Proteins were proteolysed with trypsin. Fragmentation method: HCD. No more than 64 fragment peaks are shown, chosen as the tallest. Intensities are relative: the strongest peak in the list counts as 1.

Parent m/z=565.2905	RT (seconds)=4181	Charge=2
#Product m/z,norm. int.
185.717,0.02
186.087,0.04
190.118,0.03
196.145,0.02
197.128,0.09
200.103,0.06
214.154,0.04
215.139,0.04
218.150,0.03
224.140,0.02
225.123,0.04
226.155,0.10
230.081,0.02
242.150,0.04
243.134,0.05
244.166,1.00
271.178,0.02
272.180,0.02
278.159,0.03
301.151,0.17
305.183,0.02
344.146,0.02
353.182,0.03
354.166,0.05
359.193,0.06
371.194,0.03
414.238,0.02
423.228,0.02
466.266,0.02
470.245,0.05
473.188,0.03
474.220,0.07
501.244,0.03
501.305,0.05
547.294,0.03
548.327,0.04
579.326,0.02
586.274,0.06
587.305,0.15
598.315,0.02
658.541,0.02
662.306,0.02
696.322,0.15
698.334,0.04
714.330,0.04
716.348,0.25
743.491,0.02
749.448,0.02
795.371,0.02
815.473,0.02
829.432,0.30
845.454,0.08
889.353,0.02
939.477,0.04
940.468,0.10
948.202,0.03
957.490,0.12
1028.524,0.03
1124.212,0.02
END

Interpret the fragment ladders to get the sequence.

The precursor, m/z 565.2905 with charge state 2+, has neutral mass 1128.566 Da.

y series | from C-terminus | start H2O + H+ (19.018):
y2 244.166: +225.148 = tentatively K + P, order unknown
y3 359.193: +115.027 = D
y4 474.220: +115.027 = D
y5 587.305: +113.085 = L/I
y6 716.348: +129.043 = E
y7 829.432: +113.084 = L/I
y8 957.490: +128.058 = Q
y9 1028.524: +71.034 = A
From the last y ion to the whole peptide (MH+): 101.05 = T

b series, read from the N-terminus, beginning at a proton (1.007):
b? 301.151: +300.144 = an unresolved gap
b? 414.238: +113.087 = L/I

The steps fix TAQLELDD(225.148 Da), where a mass stands for residues that they leave open. Read L as L or I.

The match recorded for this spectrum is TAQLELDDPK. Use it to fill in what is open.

Gap 225.148 -> PK (225.148)
Calculated mass 1128.566 Da; observed 1128.566 Da.

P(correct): 99%
Fragment assignments:
mz,ion
244.166,y2
359.193,y3
474.220,y4
587.305,y5
716.348,y6
829.432,y7
957.490,y8
1028.524,y9
301.151,b3
414.238,b4
226.155,y2-H2O
698.334,y6-H2O
939.477,y8-H2O
940.468,y8-NH3
470.245,y8-H2O²⁺
200.103,internal AQ
214.154,internal QL-CO
215.139,internal LE-CO
225.123,internal LE-H2O
242.150,internal QL
243.134,internal LE
344.146,internal LDD
353.182,internal QLE-H2O
371.194,internal QLE
473.188,internal ELDD